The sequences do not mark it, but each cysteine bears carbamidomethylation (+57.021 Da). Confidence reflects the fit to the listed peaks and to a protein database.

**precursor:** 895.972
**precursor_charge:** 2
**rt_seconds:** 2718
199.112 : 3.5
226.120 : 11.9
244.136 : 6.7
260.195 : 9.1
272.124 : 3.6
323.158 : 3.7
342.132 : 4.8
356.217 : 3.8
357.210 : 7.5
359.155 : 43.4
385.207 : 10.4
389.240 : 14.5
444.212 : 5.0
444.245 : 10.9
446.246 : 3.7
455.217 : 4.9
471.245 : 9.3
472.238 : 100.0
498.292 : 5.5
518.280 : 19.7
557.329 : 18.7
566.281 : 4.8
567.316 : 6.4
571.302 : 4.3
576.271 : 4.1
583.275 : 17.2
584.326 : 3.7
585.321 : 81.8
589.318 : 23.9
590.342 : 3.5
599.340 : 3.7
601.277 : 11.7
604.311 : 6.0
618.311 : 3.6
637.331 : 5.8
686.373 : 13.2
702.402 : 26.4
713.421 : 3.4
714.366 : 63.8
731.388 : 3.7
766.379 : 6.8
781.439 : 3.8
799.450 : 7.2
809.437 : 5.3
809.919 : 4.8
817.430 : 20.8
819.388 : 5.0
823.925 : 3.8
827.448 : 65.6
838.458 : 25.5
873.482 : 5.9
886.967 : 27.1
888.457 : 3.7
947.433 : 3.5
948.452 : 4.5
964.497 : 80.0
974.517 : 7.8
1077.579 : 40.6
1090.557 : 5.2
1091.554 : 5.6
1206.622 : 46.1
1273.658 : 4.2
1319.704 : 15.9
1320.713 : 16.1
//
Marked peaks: 226.12 b2-H2O, 260.20 y2, 342.13 b3-NH3, 356.22 ILE internal, 357.21 KDI internal, 359.16 b3, 389.24 y3, 444.25 a4, 471.25 DILE internal, 472.24 b4, 518.28 y4, 557.33 a5, 567.32 b5-H2O, 571.30 y5-H2O, 585.32 b5, 589.32 y5, 637.33 b11++, 686.37 a6, 702.40 y6, 714.37 b6, 766.38 b13++, 799.45 a7, 809.44 b7-H2O, 817.43 y7, 827.45 b7, 838.46 y14++, 886.97 precursor-H2O++, 964.50 y8, 974.52 b8, 1077.58 y9, 1206.62 y10, 1273.66 b11, 1319.70 y11, 1320.71 y11 isotope
Best hit: DKDILEIFDLAEEIK, 0.99
Modifications: none; Explained intensity: 84%; Bonds covered: 12 of 14; Precursor neutral mass: 1789.929 Da; Stretches of unproven order: K2-D3, I14-K15

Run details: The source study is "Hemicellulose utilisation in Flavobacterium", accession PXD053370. Derived from Flavobacterium sp. F52. Recorded for this sample: strain: DSM2064 (UW101); material: whole cells; medium: minimal A medium with glucose. The sample was digested using trypsin. Instrument of acquisition: Orbitrap Fusion.